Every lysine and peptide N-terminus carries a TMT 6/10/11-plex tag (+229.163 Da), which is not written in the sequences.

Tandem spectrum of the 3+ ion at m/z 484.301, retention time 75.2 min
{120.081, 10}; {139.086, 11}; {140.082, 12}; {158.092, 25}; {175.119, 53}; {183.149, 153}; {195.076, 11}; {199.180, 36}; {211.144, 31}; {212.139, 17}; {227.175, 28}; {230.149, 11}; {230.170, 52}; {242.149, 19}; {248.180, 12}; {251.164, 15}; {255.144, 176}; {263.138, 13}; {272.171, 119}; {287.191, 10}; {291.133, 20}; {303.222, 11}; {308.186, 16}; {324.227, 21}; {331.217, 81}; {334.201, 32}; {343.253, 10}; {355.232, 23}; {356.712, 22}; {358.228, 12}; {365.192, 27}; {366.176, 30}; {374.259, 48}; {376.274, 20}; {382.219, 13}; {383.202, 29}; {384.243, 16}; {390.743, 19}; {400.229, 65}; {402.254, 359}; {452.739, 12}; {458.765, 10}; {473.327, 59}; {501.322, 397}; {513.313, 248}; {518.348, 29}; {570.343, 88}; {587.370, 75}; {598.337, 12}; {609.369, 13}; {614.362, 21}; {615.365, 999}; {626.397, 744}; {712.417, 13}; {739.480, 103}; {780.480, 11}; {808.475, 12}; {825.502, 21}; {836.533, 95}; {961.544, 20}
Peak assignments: {"615.365": "b4", "626.397": "y5", "501.322": "b3", "402.254": "b2", "513.313": "y4", "255.144": "y2-NH3", "183.149": "PI-CO internal", "272.171": "y2", "739.480": "y6", "836.533": "y7", "331.217": "b1", "587.370": "a4", "400.229": "y3", "473.327": "a3", "175.119": "y1", "230.170": "intact tag", "374.259": "a2", "199.180": "IL-CO internal", "211.144": "PI internal", "383.202": "y3-NH3", "227.175": "IL internal", "158.092": "y1-NH3", "355.232": "LLQ internal", "825.502": "b6", "324.227": "PIL internal", "242.149": "LQ internal", "384.243": "b2-H2O", "609.369": "y5-NH3", "382.219": "y3-H2O", "712.417": "b5", "808.475": "b6-NH3", "598.337": "b4-NH3", "303.222": "a1"}
Top candidate: TAVNPILLQPR (very strong, 99%)
Modified residues: only the fixed ones | Chemical formula: C63[13C]4H116N17[15N]O17 | Theoretical neutral mass: 1449.8870 Da | Protein match: Probable cytochrome P450 12e1, mitochondrial (Cyp12e1, Q9VGZ0) | Residues: 148-158 | Precursor neutral mass: 1449.881 Da

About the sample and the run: Sample organism: Drosophila melanogaster. The digesting enzyme was trypsin. Fragmentation: HCD; instrument: Orbitrap Fusion.